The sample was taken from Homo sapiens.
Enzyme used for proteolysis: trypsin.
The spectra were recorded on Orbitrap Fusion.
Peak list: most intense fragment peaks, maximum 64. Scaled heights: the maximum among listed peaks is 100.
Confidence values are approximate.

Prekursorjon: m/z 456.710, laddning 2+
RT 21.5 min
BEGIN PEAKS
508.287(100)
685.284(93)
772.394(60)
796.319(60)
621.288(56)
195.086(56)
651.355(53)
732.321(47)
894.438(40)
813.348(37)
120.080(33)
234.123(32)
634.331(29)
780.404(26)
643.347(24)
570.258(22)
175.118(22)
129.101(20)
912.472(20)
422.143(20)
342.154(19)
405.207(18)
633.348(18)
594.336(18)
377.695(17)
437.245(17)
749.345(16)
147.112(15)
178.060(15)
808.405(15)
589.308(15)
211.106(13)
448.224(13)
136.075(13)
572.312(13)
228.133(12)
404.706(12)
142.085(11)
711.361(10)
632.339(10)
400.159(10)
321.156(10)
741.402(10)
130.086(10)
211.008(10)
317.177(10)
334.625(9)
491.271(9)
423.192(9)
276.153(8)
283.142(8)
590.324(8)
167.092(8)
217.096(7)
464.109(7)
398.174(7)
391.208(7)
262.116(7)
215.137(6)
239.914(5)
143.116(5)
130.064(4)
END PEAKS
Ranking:
1. VQDFM[Oxidation]EK - near certain
Modified residues: oxidation on M5; Elemental formula: C39H61N9O14S; Backbone bonds with an ion: 6 of 6; Protein: Phospholipase B-like 1 (PLBD1, Q6P4A8); Protein's organism: Homo sapiens; Precursor neutral mass: 911.405 Da; Order not shown by the fragments: none
Peak labels:
mz,ion
685.284,y5
796.319,y6-NH3
621.288,y5-CH4SO
813.348,y6
120.080,imm. F
570.258,y4
129.101,y1-H2O
749.345,y6-CH4SO
147.112,y1
211.106,b2-NH3
228.133,b2
130.086,y1-NH3
423.192,y3
276.153,y2
398.174,y6-H2O^2